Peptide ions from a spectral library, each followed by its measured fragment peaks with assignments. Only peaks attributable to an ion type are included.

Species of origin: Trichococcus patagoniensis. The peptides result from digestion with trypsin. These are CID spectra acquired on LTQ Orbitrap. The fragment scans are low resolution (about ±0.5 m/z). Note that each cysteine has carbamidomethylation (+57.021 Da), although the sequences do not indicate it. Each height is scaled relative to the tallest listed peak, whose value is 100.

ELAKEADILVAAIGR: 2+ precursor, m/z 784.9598
487.3(10.0) = y_5 | 553.1(4.5) = b_5-H2O | 571.1(4.6) = b_5 | 628.5(17.0) = y_12²⁺ | 642.3(3.2) = b_6 | 663.8(15.7) = y_13²⁺
699.2(13.9) = y_7 | 720.3(8.1) = y_14²⁺ | 739.2(4.7) = b_7-H2O | 757.2(10.2) = b_7 | 776.0(100.0) = p-H2O²⁺ | 812.4(16.3) = y_8
813.3(2.2) = y_8 M+1 | 852.3(2.7) = b_8-H2O | 927.3(7.4) = y_9 | 965.3(3.1) = b_9-H2O | 983.3(6.1) = b_9 | 998.4(23.2) = y_10
999.4(2.4) = y_10 M+1 | 1064.4(3.7) = b_10-H2O | 1082.4(6.7) = b_10 | 1127.5(29.1) = y_11 | 1128.6(4.8) = y_11 M+1 | 1153.5(6.7) = b_11
1255.4(4.7) = y_12 | 1337.5(4.3) = b_13
P(correct): 99%